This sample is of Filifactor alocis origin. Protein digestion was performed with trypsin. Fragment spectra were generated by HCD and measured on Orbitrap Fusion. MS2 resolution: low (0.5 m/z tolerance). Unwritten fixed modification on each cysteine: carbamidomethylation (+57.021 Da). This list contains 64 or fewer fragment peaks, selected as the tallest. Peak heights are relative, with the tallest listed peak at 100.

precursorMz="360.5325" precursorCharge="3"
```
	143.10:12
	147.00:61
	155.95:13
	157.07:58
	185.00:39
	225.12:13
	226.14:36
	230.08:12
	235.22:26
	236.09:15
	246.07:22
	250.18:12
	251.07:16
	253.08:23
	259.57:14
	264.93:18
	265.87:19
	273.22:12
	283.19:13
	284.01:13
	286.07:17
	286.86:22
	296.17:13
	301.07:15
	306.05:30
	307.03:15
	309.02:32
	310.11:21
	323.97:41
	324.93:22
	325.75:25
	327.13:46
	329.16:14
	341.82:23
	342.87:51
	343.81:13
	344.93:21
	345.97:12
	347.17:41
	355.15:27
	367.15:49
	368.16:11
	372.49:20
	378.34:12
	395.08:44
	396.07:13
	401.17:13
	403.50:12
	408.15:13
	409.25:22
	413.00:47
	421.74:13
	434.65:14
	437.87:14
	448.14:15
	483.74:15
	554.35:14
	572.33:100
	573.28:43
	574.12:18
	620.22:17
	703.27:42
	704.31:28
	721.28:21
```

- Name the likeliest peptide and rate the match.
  {"LAADHPQTVK": "confident"}

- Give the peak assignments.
  147.00 (y1) | 157.07 (a2) | 185.00 (b2) | 246.07 (y2) | 286.86 (y5(2+)) | 329.16 (y3-H2O) | 347.17 (y3) | 355.15 (y6(2+)) | 367.15 (b7(2+)) | 413.00 (y7(2+)) | 448.14 (y8(2+)) | 483.74 (y9(2+)) | 572.33 (y5) | 573.28 (y5+i)